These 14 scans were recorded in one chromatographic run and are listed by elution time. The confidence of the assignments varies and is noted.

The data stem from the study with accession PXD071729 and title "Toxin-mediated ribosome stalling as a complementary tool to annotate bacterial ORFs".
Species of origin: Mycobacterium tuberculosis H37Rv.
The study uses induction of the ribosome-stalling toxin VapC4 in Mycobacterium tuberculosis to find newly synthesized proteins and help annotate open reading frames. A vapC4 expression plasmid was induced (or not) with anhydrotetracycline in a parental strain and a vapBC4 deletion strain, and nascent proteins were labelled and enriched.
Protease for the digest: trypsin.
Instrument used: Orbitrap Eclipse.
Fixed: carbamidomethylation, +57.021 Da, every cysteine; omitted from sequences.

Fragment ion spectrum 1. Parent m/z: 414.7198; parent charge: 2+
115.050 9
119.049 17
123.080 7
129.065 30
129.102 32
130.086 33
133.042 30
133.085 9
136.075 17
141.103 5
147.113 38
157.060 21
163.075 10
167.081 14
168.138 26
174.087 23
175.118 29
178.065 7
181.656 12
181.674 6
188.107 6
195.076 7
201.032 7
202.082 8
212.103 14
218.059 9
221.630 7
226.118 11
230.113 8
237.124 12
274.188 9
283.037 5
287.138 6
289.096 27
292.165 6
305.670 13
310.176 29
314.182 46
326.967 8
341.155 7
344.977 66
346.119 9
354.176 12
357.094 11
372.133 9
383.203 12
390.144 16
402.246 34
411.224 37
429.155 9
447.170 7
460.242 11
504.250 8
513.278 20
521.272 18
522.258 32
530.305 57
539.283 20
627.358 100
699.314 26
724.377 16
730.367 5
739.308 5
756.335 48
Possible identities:
#1 NSPQQVR 0.99
Annotation:
115.050 9 n/a
119.049 17 n/a
123.080 7 n/a
129.065 30 n/a
129.102 32 n/a
130.086 33 n/a
133.042 30 n/a
133.085 9 n/a
136.075 17 n/a
141.103 5 n/a
147.113 38 n/a
157.060 21 n/a
163.075 10 n/a
167.081 14 n/a
168.138 26 n/a
174.087 23 a2
175.118 29 y1
178.065 7 n/a
181.656 12 n/a
181.674 6 n/a
188.107 6 n/a
195.076 7 n/a
201.032 7 n/a
202.082 8 b2
212.103 14 n/a
218.059 9 n/a
221.630 7 n/a
226.118 11 n/a
230.113 8 n/a
237.124 12 n/a
274.188 9 y2
283.037 5 n/a
287.138 6 n/a
289.096 27 n/a
292.165 6 n/a
305.670 13 y5-NH3 2+
310.176 29 n/a
314.182 46 y5 2+
326.967 8 n/a
341.155 7 n/a
344.977 66 n/a
346.119 9 n/a
354.176 12 int(PQQ)
357.094 11 n/a
372.133 9 n/a
383.203 12 n/a
390.144 16 n/a
402.246 34 y3
411.224 37 n/a
429.155 9 n/a
447.170 7 n/a
460.242 11 n/a
504.250 8 n/a
513.278 20 y4-NH3
521.272 18 n/a
522.258 32 n/a
530.305 57 y4
539.283 20 n/a
627.358 100 y5
699.314 26 n/a
724.377 16 n/a
730.367 5 n/a
739.308 5 n/a
756.335 48 n/a
Apparently also in the isolation window: AGCQTYK (2+), giving 129.065 = b2, 147.113 = y1, 289.096 = b3, 310.176 = y2, 411.224 = y3, 539.283 = y4, 699.314 = y5, 756.335 = y6

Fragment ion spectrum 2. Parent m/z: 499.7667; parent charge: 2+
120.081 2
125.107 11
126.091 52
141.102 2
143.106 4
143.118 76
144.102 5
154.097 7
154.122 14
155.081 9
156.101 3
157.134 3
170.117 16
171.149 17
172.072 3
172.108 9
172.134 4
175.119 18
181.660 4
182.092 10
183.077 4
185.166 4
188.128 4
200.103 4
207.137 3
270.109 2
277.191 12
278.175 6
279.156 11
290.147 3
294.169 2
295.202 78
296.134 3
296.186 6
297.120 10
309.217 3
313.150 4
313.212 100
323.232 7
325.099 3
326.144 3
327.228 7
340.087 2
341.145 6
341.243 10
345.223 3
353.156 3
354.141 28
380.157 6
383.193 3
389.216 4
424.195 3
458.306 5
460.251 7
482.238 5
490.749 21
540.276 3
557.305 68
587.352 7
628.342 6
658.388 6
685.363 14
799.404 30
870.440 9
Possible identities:
#1 [-17.0265]-QSAAAELGLR 0.90
Annotation:
120.081 2 n/a
125.107 11 n/a
126.091 52 n/a
141.102 2 n/a
143.106 4 n/a
143.118 76 n/a
144.102 5 n/a
154.097 7 n/a
154.122 14 n/a
155.081 9 n/a
156.101 3 n/a
157.134 3 n/a
170.117 16 n/a
171.149 17 n/a
172.072 3 n/a
172.108 9 n/a
172.134 4 n/a
175.119 18 y1
181.660 4 n/a
182.092 10 n/a
183.077 4 n/a
185.166 4 n/a
188.128 4 n/a
200.103 4 n/a
207.137 3 n/a
270.109 2 b3
277.191 12 n/a
278.175 6 n/a
279.156 11 n/a
290.147 3 n/a
294.169 2 n/a
295.202 78 n/a
296.134 3 n/a
296.186 6 n/a
297.120 10 n/a
309.217 3 n/a
313.150 4 a4
313.212 100 n/a
323.232 7 n/a
325.099 3 n/a
326.144 3 n/a
327.228 7 n/a
340.087 2 n/a
341.145 6 b4
341.243 10 n/a
345.223 3 y3
353.156 3 n/a
354.141 28 n/a
380.157 6 n/a
383.193 3 n/a
389.216 4 n/a
424.195 3 n/a
458.306 5 y4
460.251 7 n/a
482.238 5 n/a
490.749 21 n/a
540.276 3 n/a
557.305 68 n/a
587.352 7 y5
628.342 6 n/a
658.388 6 y6
685.363 14 n/a
799.404 30 n/a
870.440 9 n/a
Apparently also in the isolation window: QANGAPAVDR (2+), giving 200.103 = b2, 290.147 = y2, 389.216 = y3, 460.251 = y4, 557.305 = y5, 628.342 = y6, 685.363 = y7, 799.404 = y8, 870.440 = y9

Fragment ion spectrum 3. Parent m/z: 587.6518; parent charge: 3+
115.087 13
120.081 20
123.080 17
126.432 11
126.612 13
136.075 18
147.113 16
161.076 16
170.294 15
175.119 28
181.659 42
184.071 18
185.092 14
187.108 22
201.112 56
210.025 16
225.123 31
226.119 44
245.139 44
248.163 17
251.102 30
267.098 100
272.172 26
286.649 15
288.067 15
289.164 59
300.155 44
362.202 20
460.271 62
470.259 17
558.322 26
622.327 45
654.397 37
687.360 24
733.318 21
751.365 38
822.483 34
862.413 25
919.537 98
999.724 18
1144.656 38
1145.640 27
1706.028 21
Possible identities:
#1 [+42.0106]-TVGLGM[+15.9949]PQPPAPTLAPR 0.99
Annotation:
115.087 13 n/a
120.081 20 n/a
123.080 17 n/a
126.432 11 n/a
126.612 13 n/a
136.075 18 n/a
147.113 16 n/a
161.076 16 n/a
170.294 15 n/a
175.119 28 y1
181.659 42 n/a
184.071 18 n/a
185.092 14 n/a
187.108 22 n/a
201.112 56 n/a
210.025 16 n/a
225.123 31 b2-H2O
226.119 44 n/a
245.139 44 n/a
248.163 17 n/a
251.102 30 n/a
267.098 100 n/a
272.172 26 y2
286.649 15 n/a
288.067 15 n/a
289.164 59 n/a
300.155 44 b3
362.202 20 n/a
460.271 62 y9 2+
470.259 17 b5
558.322 26 n/a
622.327 45 n/a
654.397 37 y6
687.360 24 n/a
733.318 21 n/a
751.365 38 n/a
822.483 34 y8
862.413 25 n/a
919.537 98 y9
999.724 18 n/a
1144.656 38 y11
1145.640 27 n/a
1706.028 21 n/a

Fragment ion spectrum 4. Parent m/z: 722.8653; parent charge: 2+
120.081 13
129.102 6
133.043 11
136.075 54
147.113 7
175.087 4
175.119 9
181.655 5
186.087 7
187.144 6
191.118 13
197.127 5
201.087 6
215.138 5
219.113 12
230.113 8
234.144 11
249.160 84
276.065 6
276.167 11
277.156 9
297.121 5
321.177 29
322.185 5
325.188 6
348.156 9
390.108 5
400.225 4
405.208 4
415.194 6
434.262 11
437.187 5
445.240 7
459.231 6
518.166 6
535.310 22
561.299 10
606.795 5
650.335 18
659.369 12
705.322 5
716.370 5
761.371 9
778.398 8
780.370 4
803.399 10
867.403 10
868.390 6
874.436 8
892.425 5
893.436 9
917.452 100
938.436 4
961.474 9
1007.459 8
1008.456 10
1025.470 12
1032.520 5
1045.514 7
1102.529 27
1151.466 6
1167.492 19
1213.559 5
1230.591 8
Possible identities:
#1 ITQGQPVCGVETR 0.99
Annotation:
120.081 13 n/a
129.102 6 n/a
133.043 11 immonium C(cam)
136.075 54 n/a
147.113 7 n/a
175.087 4 n/a
175.119 9 y1
181.655 5 n/a
186.087 7 n/a
187.144 6 a2
191.118 13 n/a
197.127 5 b2-H2O
201.087 6 n/a
215.138 5 b2
219.113 12 n/a
230.113 8 n/a
234.144 11 n/a
249.160 84 n/a
276.065 6 n/a
276.167 11 y2
277.156 9 n/a
297.121 5 n/a
321.177 29 n/a
322.185 5 n/a
325.188 6 b3-H2O
348.156 9 n/a
390.108 5 n/a
400.225 4 b4
405.208 4 y3
415.194 6 int(TQGQ)
434.262 11 n/a
437.187 5 n/a
445.240 7 n/a
459.231 6 y8 2+
518.166 6 n/a
535.310 22 n/a
561.299 10 y5
606.795 5 y11-H2O 2+
650.335 18 n/a
659.369 12 n/a
705.322 5 n/a
716.370 5 n/a
761.371 9 n/a
778.398 8 n/a
780.370 4 n/a
803.399 10 n/a
867.403 10 b8-NH3
868.390 6 n/a
874.436 8 n/a
892.425 5 n/a
893.436 9 n/a
917.452 100 y8
938.436 4 n/a
961.474 9 n/a
1007.459 8 n/a
1008.456 10 n/a
1025.470 12 n/a
1032.520 5 n/a
1045.514 7 y9
1102.529 27 y10
1151.466 6 n/a
1167.492 19 n/a
1213.559 5 y11-NH3
1230.591 8 y11
Apparently also in the isolation window: YICDNQDTISSK (2+), giving 147.113 = y1, 234.144 = y2, 277.156 = b2, 321.177 = y3, 434.262 = y4, 437.187 = b3, 535.310 = y5, 650.335 = y6, 778.398 = y7, 1007.459 = y9, 1167.492 = y10

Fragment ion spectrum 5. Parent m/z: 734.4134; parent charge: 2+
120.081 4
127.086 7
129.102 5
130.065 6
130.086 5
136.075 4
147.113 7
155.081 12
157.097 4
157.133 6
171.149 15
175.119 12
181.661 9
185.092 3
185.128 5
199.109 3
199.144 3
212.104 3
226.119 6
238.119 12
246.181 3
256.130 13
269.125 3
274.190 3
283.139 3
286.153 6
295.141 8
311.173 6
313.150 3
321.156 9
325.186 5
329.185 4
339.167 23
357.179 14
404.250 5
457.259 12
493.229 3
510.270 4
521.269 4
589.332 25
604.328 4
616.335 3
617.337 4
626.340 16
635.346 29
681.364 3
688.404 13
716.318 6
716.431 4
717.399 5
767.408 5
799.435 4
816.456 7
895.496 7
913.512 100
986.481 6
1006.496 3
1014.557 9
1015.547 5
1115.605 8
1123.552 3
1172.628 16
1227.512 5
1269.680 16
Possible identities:
#1 VVPGTTPQVGQGTVK 0.99
Annotation:
120.081 4 n/a
127.086 7 int(PG-CO)
129.102 5 y1-H2O
130.065 6 n/a
130.086 5 y1-NH3
136.075 4 n/a
147.113 7 y1
155.081 12 int(PG)
157.097 4 int(VG)
157.133 6 n/a
171.149 15 a2
175.119 12 n/a
181.661 9 n/a
185.092 3 n/a
185.128 5 n/a
199.109 3 int(TP)
199.144 3 b2
212.104 3 n/a
226.119 6 int(PQ)
238.119 12 int(PGT-H2O)
246.181 3 y2
256.130 13 int(PGT)
269.125 3 n/a
274.190 3 n/a
283.139 3 n/a
286.153 6 n/a
295.141 8 n/a
311.173 6 n/a
313.150 3 n/a
321.156 9 n/a
325.186 5 int(PQV)
329.185 4 n/a
339.167 23 n/a
357.179 14 int(PGTT)
404.250 5 y4
457.259 12 y9 2+
493.229 3 n/a
510.270 4 int(PQVGQ)
521.269 4 n/a
589.332 25 y6
604.328 4 n/a
616.335 3 n/a
617.337 4 n/a
626.340 16 y13-H2O 2+
635.346 29 y13 2+
681.364 3 n/a
688.404 13 y7
716.318 6 n/a
716.431 4 n/a
717.399 5 n/a
767.408 5 n/a
799.435 4 y8-NH3
816.456 7 y8
895.496 7 y9-H2O
913.512 100 y9
986.481 6 n/a
1006.496 3 n/a
1014.557 9 y10
1015.547 5 n/a
1115.605 8 y11
1123.552 3 n/a
1172.628 16 y12
1227.512 5 n/a
1269.680 16 y13

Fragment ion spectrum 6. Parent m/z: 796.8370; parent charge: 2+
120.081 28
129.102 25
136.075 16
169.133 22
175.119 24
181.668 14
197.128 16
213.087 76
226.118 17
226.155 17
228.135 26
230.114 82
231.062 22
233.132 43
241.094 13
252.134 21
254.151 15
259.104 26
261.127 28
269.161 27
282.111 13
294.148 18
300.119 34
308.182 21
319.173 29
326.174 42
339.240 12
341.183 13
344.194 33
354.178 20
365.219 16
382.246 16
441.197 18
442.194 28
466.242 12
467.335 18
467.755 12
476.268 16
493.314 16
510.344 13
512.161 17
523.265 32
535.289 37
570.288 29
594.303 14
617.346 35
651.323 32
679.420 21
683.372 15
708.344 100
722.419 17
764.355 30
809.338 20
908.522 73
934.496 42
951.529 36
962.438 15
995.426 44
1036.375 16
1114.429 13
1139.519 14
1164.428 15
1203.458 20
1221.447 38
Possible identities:
#1 M[+15.9949]LESDAYCVDVM[+15.9949]K 0.60
Annotation:
120.081 28 n/a
129.102 25 y1-H2O
136.075 16 immonium Y
169.133 22 n/a
175.119 24 n/a
181.668 14 n/a
197.128 16 b2-CH4SO
213.087 76 n/a
226.118 17 n/a
226.155 17 n/a
228.135 26 n/a
230.114 82 n/a
231.062 22 n/a
233.132 43 a2
241.094 13 n/a
252.134 21 n/a
254.151 15 n/a
259.104 26 n/a
261.127 28 b2
269.161 27 n/a
282.111 13 n/a
294.148 18 y2
300.119 34 n/a
308.182 21 n/a
319.173 29 n/a
326.174 42 b3-CH4SO
339.240 12 n/a
341.183 13 n/a
344.194 33 n/a
354.178 20 n/a
365.219 16 n/a
382.246 16 n/a
441.197 18 n/a
442.194 28 n/a
466.242 12 n/a
467.335 18 n/a
467.755 12 n/a
476.268 16 n/a
493.314 16 n/a
510.344 13 n/a
512.161 17 n/a
523.265 32 n/a
535.289 37 n/a
570.288 29 n/a
594.303 14 n/a
617.346 35 n/a
651.323 32 n/a
679.420 21 n/a
683.372 15 n/a
708.344 100 n/a
722.419 17 n/a
764.355 30 n/a
809.338 20 n/a
908.522 73 n/a
934.496 42 n/a
951.529 36 n/a
962.438 15 n/a
995.426 44 n/a
1036.375 16 n/a
1114.429 13 n/a
1139.519 14 n/a
1164.428 15 n/a
1203.458 20 n/a
1221.447 38 n/a

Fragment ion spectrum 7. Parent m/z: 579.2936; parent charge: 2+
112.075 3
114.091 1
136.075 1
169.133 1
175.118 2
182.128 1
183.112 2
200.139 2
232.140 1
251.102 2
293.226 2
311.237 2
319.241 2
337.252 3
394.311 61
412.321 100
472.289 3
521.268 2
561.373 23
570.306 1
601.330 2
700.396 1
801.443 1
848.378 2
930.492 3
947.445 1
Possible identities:
#1 IPVDGEVTDGR 0.90
Annotation:
112.075 3 n/a
114.091 1 n/a
136.075 1 n/a
169.133 1 n/a
175.118 2 y1
182.128 1 n/a
183.112 2 n/a
200.139 2 n/a
232.140 1 y2
251.102 2 n/a
293.226 2 n/a
311.237 2 n/a
319.241 2 n/a
337.252 3 n/a
394.311 61 n/a
412.321 100 n/a
472.289 3 n/a
521.268 2 n/a
561.373 23 n/a
570.306 1 n/a
601.330 2 n/a
700.396 1 n/a
801.443 1 n/a
848.378 2 y8
930.492 3 n/a
947.445 1 y9

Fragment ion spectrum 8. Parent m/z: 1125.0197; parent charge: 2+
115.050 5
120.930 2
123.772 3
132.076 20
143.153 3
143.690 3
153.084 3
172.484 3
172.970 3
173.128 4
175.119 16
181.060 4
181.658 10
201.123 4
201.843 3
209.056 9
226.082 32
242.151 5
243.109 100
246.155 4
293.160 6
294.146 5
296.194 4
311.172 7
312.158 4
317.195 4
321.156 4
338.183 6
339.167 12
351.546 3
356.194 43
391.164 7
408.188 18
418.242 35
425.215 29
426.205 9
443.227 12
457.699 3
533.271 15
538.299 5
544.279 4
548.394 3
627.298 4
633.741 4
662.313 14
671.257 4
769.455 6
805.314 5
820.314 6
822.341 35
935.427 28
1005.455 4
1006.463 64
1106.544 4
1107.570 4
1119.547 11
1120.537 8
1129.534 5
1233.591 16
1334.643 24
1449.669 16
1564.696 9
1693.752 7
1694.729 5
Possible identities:
#1 NQISIEDDTNIALCEDTAAR 0.99
Annotation:
115.050 5 n/a
120.930 2 n/a
123.772 3 n/a
132.076 20 n/a
143.153 3 n/a
143.690 3 n/a
153.084 3 n/a
172.484 3 n/a
172.970 3 n/a
173.128 4 int(IS-CO)
175.119 16 y1
181.060 4 n/a
181.658 10 n/a
201.123 4 int(IS)
201.843 3 n/a
209.056 9 n/a
226.082 32 b2-NH3
242.151 5 int(QI)
243.109 100 b2
246.155 4 y2
293.160 6 n/a
294.146 5 n/a
296.194 4 n/a
311.172 7 n/a
312.158 4 n/a
317.195 4 y3
321.156 4 n/a
338.183 6 b3-H2O
339.167 12 b3-NH3
351.546 3 n/a
356.194 43 b3
391.164 7 n/a
408.188 18 n/a
418.242 35 y4
425.215 29 b4-H2O
426.205 9 b4-NH3
443.227 12 b4
457.699 3 n/a
533.271 15 y5
538.299 5 b5-H2O
544.279 4 n/a
548.394 3 n/a
627.298 4 n/a
633.741 4 n/a
662.313 14 y6
671.257 4 n/a
769.455 6 n/a
805.314 5 y7-NH3
820.314 6 n/a
822.341 35 y7
935.427 28 y8
1005.455 4 n/a
1006.463 64 y9
1106.544 4 n/a
1107.570 4 n/a
1119.547 11 y10
1120.537 8 n/a
1129.534 5 n/a
1233.591 16 y11
1334.643 24 y12
1449.669 16 y13
1564.696 9 y14
1693.752 7 y15
1694.729 5 n/a

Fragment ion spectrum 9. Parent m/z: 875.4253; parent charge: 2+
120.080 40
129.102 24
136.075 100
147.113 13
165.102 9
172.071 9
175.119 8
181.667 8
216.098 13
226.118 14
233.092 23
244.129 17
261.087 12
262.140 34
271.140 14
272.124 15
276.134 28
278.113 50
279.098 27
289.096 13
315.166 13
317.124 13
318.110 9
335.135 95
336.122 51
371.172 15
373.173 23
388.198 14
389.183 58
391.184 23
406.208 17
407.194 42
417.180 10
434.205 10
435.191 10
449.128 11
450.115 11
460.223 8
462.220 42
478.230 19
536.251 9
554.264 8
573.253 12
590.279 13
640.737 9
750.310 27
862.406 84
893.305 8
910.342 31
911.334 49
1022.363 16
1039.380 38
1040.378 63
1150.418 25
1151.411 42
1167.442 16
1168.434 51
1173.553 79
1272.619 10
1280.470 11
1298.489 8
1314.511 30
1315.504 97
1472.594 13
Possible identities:
#1 SGAVYVPVDPSYPQDR 0.90
Annotation:
120.080 40 n/a
129.102 24 n/a
136.075 100 immonium Y
147.113 13 n/a
165.102 9 n/a
172.071 9 n/a
175.119 8 y1
181.667 8 n/a
216.098 13 b3
226.118 14 n/a
233.092 23 n/a
244.129 17 n/a
261.087 12 n/a
262.140 34 n/a
271.140 14 n/a
272.124 15 n/a
276.134 28 n/a
278.113 50 n/a
279.098 27 n/a
289.096 13 n/a
315.166 13 b4
317.124 13 n/a
318.110 9 n/a
335.135 95 n/a
336.122 51 n/a
371.172 15 n/a
373.173 23 n/a
388.198 14 n/a
389.183 58 n/a
391.184 23 n/a
406.208 17 n/a
407.194 42 n/a
417.180 10 n/a
434.205 10 n/a
435.191 10 n/a
449.128 11 n/a
450.115 11 n/a
460.223 8 b5-H2O
462.220 42 n/a
478.230 19 b5
536.251 9 n/a
554.264 8 n/a
573.253 12 n/a
590.279 13 n/a
640.737 9 n/a
750.310 27 n/a
862.406 84 y7
893.305 8 n/a
910.342 31 n/a
911.334 49 n/a
1022.363 16 n/a
1039.380 38 n/a
1040.378 63 n/a
1150.418 25 n/a
1151.411 42 n/a
1167.442 16 n/a
1168.434 51 n/a
1173.553 79 y10
1272.619 10 y11
1280.470 11 n/a
1298.489 8 n/a
1314.511 30 n/a
1315.504 97 n/a
1472.594 13 n/a
Apparently also in the isolation window: YNGVFQECCQAEDK (2+), giving 147.113 = y1, 262.140 = y2, 278.113 = b2, 335.135 = b3, 391.184 = y3, 434.205 = b4, 462.220 = y4, 590.279 = y5, 750.310 = y6, 910.342 = y7, 1039.380 = y8, 1167.442 = y9, 1314.511 = y10

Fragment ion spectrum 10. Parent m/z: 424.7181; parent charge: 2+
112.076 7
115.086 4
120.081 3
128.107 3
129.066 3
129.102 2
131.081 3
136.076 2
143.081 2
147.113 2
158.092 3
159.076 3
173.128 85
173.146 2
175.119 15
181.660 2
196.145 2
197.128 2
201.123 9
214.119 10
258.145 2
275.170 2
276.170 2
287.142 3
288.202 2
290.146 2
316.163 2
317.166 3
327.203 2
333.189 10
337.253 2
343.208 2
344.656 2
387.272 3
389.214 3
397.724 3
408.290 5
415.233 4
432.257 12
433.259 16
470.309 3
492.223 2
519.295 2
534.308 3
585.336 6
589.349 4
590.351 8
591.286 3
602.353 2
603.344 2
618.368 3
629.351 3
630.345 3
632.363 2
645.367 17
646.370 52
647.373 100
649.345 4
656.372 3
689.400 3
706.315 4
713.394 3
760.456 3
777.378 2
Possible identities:
#1 AGADM[+15.9949]LVR 0.90
Annotation:
112.076 7 n/a
115.086 4 n/a
120.081 3 n/a
128.107 3 n/a
129.066 3 b2
129.102 2 n/a
131.081 3 n/a
136.076 2 n/a
143.081 2 n/a
147.113 2 n/a
158.092 3 y1-NH3
159.076 3 n/a
173.128 85 n/a
173.146 2 n/a
175.119 15 y1
181.660 2 n/a
196.145 2 n/a
197.128 2 n/a
201.123 9 n/a
214.119 10 n/a
258.145 2 n/a
275.170 2 n/a
276.170 2 n/a
287.142 3 n/a
288.202 2 n/a
290.146 2 n/a
316.163 2 y5-H2O 2+
317.166 3 n/a
327.203 2 n/a
333.189 10 n/a
337.253 2 n/a
343.208 2 n/a
344.656 2 n/a
387.272 3 y3
389.214 3 n/a
397.724 3 n/a
408.290 5 n/a
415.233 4 n/a
432.257 12 n/a
433.259 16 n/a
470.309 3 y4-CH4SO
492.223 2 n/a
519.295 2 n/a
534.308 3 y4
585.336 6 y5-CH4SO
589.349 4 n/a
590.351 8 n/a
591.286 3 n/a
602.353 2 n/a
603.344 2 n/a
618.368 3 n/a
629.351 3 n/a
630.345 3 n/a
632.363 2 n/a
645.367 17 n/a
646.370 52 n/a
647.373 100 n/a
649.345 4 n/a
656.372 3 y6-CH4SO
689.400 3 n/a
706.315 4 n/a
713.394 3 y7-CH4SO
760.456 3 n/a
777.378 2 n/a

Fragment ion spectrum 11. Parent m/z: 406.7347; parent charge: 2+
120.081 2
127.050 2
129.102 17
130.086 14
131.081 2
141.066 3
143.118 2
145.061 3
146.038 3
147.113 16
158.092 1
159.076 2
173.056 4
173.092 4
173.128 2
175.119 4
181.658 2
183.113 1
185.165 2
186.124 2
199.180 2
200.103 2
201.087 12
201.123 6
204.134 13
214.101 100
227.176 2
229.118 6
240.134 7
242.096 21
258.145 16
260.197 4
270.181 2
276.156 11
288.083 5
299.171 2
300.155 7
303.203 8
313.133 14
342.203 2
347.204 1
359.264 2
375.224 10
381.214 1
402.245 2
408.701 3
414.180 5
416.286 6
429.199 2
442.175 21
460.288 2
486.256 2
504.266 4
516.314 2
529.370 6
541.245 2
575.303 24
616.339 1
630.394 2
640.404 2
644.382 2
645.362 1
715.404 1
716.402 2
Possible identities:
#1 [-17.0265]-QAVVSAVR 0.90
Annotation:
120.081 2 n/a
127.050 2 n/a
129.102 17 n/a
130.086 14 n/a
131.081 2 n/a
141.066 3 n/a
143.118 2 n/a
145.061 3 n/a
146.038 3 n/a
147.113 16 n/a
158.092 1 y1-NH3
159.076 2 n/a
173.056 4 n/a
173.092 4 n/a
173.128 2 n/a
175.119 4 y1
181.658 2 n/a
183.113 1 n/a
185.165 2 n/a
186.124 2 n/a
199.180 2 n/a
200.103 2 n/a
201.087 12 n/a
201.123 6 n/a
204.134 13 n/a
214.101 100 n/a
227.176 2 n/a
229.118 6 n/a
240.134 7 n/a
242.096 21 n/a
258.145 16 n/a
260.197 4 n/a
270.181 2 n/a
276.156 11 n/a
288.083 5 n/a
299.171 2 n/a
300.155 7 n/a
303.203 8 n/a
313.133 14 n/a
342.203 2 n/a
347.204 1 n/a
359.264 2 n/a
375.224 10 n/a
381.214 1 b4
402.245 2 n/a
408.701 3 n/a
414.180 5 n/a
416.286 6 n/a
429.199 2 n/a
442.175 21 n/a
460.288 2 n/a
486.256 2 n/a
504.266 4 n/a
516.314 2 n/a
529.370 6 n/a
541.245 2 n/a
575.303 24 n/a
616.339 1 n/a
630.394 2 y6
640.404 2 n/a
644.382 2 n/a
645.362 1 n/a
715.404 1 n/a
716.402 2 n/a

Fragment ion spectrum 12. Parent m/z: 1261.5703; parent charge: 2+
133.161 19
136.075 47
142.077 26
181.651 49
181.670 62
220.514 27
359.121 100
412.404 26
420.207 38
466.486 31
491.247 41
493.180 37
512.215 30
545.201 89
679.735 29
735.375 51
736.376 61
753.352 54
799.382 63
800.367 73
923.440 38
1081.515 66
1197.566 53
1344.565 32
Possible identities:
#1 DDQWVEPSDQLQGTAVFDATGDK 0.90
Annotation:
133.161 19 n/a
136.075 47 n/a
142.077 26 n/a
181.651 49 n/a
181.670 62 n/a
220.514 27 n/a
359.121 100 b3
412.404 26 n/a
420.207 38 y4
466.486 31 n/a
491.247 41 y5
493.180 37 n/a
512.215 30 n/a
545.201 89 b4
679.735 29 n/a
735.375 51 n/a
736.376 61 n/a
753.352 54 y7
799.382 63 n/a
800.367 73 n/a
923.440 38 y9
1081.515 66 y11
1197.566 53 n/a
1344.565 32 n/a

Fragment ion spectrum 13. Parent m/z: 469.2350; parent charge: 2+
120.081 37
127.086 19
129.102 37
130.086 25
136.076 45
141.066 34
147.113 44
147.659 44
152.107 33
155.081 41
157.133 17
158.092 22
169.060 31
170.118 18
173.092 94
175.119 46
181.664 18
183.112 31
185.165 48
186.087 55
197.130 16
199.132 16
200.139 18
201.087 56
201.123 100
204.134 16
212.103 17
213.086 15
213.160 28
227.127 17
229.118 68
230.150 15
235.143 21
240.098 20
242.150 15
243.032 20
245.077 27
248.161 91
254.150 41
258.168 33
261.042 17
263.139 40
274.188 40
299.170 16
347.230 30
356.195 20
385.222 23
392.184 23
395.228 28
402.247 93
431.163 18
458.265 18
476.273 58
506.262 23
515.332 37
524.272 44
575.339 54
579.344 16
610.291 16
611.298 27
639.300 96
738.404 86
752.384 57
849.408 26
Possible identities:
#1 ANIDEFTK 0.99
Annotation:
120.081 37 immonium F
127.086 19 n/a
129.102 37 y1-H2O
130.086 25 y1-NH3
136.076 45 n/a
141.066 34 n/a
147.113 44 y1
147.659 44 n/a
152.107 33 n/a
155.081 41 n/a
157.133 17 n/a
158.092 22 a2
169.060 31 b2-NH3
170.118 18 n/a
173.092 94 n/a
175.119 46 n/a
181.664 18 n/a
183.112 31 n/a
185.165 48 n/a
186.087 55 b2
197.130 16 n/a
199.132 16 n/a
200.139 18 n/a
201.087 56 n/a
201.123 100 n/a
204.134 16 n/a
212.103 17 n/a
213.086 15 n/a
213.160 28 n/a
227.127 17 n/a
229.118 68 n/a
230.150 15 y2-H2O
235.143 21 n/a
240.098 20 n/a
242.150 15 n/a
243.032 20 n/a
245.077 27 n/a
248.161 91 y2
254.150 41 n/a
258.168 33 n/a
261.042 17 n/a
263.139 40 n/a
274.188 40 n/a
299.170 16 b3
347.230 30 n/a
356.195 20 n/a
385.222 23 n/a
392.184 23 n/a
395.228 28 y3
402.247 93 n/a
431.163 18 n/a
458.265 18 n/a
476.273 58 n/a
506.262 23 y4-H2O
515.332 37 n/a
524.272 44 y4
575.339 54 n/a
579.344 16 n/a
610.291 16 n/a
611.298 27 n/a
639.300 96 y5
738.404 86 n/a
752.384 57 y6
849.408 26 n/a

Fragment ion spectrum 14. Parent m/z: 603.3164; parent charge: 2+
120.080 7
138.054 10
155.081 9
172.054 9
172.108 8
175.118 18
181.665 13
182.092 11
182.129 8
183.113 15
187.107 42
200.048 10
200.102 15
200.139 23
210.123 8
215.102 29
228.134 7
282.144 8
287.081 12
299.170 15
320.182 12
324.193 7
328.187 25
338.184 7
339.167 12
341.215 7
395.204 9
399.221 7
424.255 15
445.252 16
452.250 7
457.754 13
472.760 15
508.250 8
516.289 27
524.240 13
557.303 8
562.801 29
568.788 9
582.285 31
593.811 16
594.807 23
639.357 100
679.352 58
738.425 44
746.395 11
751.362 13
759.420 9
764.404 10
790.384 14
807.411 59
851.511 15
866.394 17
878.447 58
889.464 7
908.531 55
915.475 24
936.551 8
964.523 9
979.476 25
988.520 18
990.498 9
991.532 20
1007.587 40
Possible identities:
#1 DVLAQYAAQAR 0.99
Annotation:
120.080 7 n/a
138.054 10 n/a
155.081 9 n/a
172.054 9 n/a
172.108 8 n/a
175.118 18 y1
181.665 13 n/a
182.092 11 n/a
182.129 8 n/a
183.113 15 n/a
187.107 42 a2
200.048 10 n/a
200.102 15 n/a
200.139 23 n/a
210.123 8 n/a
215.102 29 b2
228.134 7 n/a
282.144 8 n/a
287.081 12 n/a
299.170 15 n/a
320.182 12 n/a
324.193 7 n/a
328.187 25 b3
338.184 7 n/a
339.167 12 n/a
341.215 7 n/a
395.204 9 n/a
399.221 7 b4
424.255 15 n/a
445.252 16 y4
452.250 7 n/a
457.754 13 n/a
472.760 15 n/a
508.250 8 n/a
516.289 27 y5
524.240 13 n/a
557.303 8 n/a
562.801 29 n/a
568.788 9 n/a
582.285 31 n/a
593.811 16 n/a
594.807 23 p-NH3 2+
639.357 100 n/a
679.352 58 y6
738.425 44 n/a
746.395 11 n/a
751.362 13 n/a
759.420 9 n/a
764.404 10 n/a
790.384 14 y7-NH3
807.411 59 y7
851.511 15 n/a
866.394 17 n/a
878.447 58 y8
889.464 7 n/a
908.531 55 n/a
915.475 24 n/a
936.551 8 n/a
964.523 9 n/a
979.476 25 n/a
988.520 18 n/a
990.498 9 n/a
991.532 20 y9
1007.587 40 n/a
Apparently also in the isolation window: QAVGIVPPNGVR (2+), giving 200.102 = b2, 299.170 = b3, 639.357 = y6, 738.425 = y7, 851.511 = y8, 908.531 = y9